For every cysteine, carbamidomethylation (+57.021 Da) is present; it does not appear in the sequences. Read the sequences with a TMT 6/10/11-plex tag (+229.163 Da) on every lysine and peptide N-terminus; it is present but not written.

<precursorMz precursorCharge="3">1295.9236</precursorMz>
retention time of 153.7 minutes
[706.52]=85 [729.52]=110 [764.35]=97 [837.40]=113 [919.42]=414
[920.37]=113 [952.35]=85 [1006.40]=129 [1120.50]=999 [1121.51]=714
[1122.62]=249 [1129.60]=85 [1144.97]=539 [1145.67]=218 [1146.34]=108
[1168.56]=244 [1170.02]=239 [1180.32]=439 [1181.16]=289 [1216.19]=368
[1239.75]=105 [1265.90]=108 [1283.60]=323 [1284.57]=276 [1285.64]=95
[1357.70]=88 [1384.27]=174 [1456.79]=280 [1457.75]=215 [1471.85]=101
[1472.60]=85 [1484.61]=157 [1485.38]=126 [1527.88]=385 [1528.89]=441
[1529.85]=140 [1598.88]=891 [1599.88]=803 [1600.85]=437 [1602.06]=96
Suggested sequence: CSDQAQPIDLVAAPGAIYEADGMYPADMGCQWR, 90%
Modifications: only the fixed ones
Molecular formula: C164[13C]4H254N43[15N]O54S4
Theoretical neutral mass: 3884.7469 Da
Bonds covered: 10 of 32
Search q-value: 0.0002
Species: Paratrimastix pyriformis
Observed mass: 3884.749 Da
Marked peaks:
mz,ion
1120.50,y9
1598.88,b13
1599.88,b13 iso1
1121.51,y9 iso1
1144.97,y20++
1528.89,b12 iso1
1180.32,y21++
919.42,b6
1527.88,b12
1283.60,y10
1456.79,b11
1284.57,y10 iso1
1457.75,b11 iso1
1484.61,y27++
1006.40,y8-NH3
837.40,y6
920.37,b6 iso1
1357.70,b10
1129.60,b8
952.35,y7

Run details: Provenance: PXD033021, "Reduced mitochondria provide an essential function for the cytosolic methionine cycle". Sampled organism(s): Paratrimastix pyriformis. Experimental condition: material: cells; tmt channels: differential centrifugation subcellular fractions (LOPIT). The protein sample was treated with trypsin for digestion. MS/MS on Orbitrap Fusion, fragmentation by CID. Fragment tolerance: 0.5 m/z.